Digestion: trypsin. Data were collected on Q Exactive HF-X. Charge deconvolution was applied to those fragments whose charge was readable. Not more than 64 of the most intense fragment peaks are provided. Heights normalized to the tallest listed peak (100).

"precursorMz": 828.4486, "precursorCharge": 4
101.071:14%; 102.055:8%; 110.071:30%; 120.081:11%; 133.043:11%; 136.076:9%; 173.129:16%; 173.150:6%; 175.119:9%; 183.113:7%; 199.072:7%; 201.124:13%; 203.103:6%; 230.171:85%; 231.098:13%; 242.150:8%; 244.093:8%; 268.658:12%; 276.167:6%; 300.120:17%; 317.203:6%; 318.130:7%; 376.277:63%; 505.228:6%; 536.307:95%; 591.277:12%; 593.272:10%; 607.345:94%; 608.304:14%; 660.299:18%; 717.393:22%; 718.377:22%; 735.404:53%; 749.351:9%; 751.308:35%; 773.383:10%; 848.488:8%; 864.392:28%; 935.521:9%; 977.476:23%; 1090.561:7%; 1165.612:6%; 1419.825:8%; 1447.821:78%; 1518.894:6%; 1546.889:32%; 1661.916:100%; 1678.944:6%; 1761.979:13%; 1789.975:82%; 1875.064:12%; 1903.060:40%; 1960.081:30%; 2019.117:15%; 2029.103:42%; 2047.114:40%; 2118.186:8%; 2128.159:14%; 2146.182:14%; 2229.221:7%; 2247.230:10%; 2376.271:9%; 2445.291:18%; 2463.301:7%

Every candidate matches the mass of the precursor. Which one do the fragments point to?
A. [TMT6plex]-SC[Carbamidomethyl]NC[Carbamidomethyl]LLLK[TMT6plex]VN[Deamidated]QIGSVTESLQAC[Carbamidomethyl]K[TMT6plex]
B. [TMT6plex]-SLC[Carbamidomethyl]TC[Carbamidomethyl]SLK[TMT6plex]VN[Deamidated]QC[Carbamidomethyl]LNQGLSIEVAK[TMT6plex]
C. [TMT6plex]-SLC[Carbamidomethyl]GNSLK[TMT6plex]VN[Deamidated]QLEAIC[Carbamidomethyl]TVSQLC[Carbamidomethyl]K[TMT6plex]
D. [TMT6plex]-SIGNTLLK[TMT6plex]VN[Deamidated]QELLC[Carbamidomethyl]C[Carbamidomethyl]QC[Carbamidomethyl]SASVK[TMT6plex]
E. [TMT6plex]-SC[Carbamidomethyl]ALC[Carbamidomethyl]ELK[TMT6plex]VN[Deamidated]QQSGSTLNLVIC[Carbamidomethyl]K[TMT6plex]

A: [TMT6plex]-SC[Carbamidomethyl]NC[Carbamidomethyl]LLLK[TMT6plex]VN[Deamidated]QIGSVTESLQAC[Carbamidomethyl]K[TMT6plex]. b and y ions with a match: 25 for A, 2 for B, 6 for C, 2 for D and 4 for E.

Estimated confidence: highly likely
Fragment assignments: 101.071 [immonium Q] | 102.055 [immonium E] | 133.043 [immonium C(cam)] | 173.129 [int(VT-28)] | 183.113 [int(VT-18)] | 201.124 [int(VT)] | 203.103 [int(TE-28)] | 230.171 [whole tag] | 231.098 [int(TE)] | 242.150 [int(QI)] | 244.093 [int(N[Deamidated]Q)] | 268.658 [y2^2+] | 300.120 [int(TES-18)] | 317.203 [b1] | 318.130 [int(TES)] | 376.277 [y1] | 536.307 [y2] | 591.277 [b3] | 607.345 [y3] | 717.393 [y4-18] | 718.377 [y4-17] | 735.404 [y4] | 751.308 [b4] | 848.488 [y5] | 864.392 [b5] | 935.521 [y6] | 977.476 [b6] | 1090.561 [b7] | 1165.612 [y8] | 1419.825 [a8] | 1447.821 [b8] | 1518.894 [a9] | 1546.889 [b9] | 1661.916 [b10] | 1761.979 [a11] | 1789.975 [b11] | 1875.064 [a12] | 1903.060 [b12] | 1960.081 [b13] | 2019.117 [a14] | 2029.103 [b14-18] | 2047.114 [b14] | 2118.186 [a15] | 2128.159 [b15-18] | 2146.182 [b15] | 2229.221 [b16-18] | 2247.230 [b16] | 2376.271 [b17] | 2445.291 [b18-18] | 2463.301 [b18]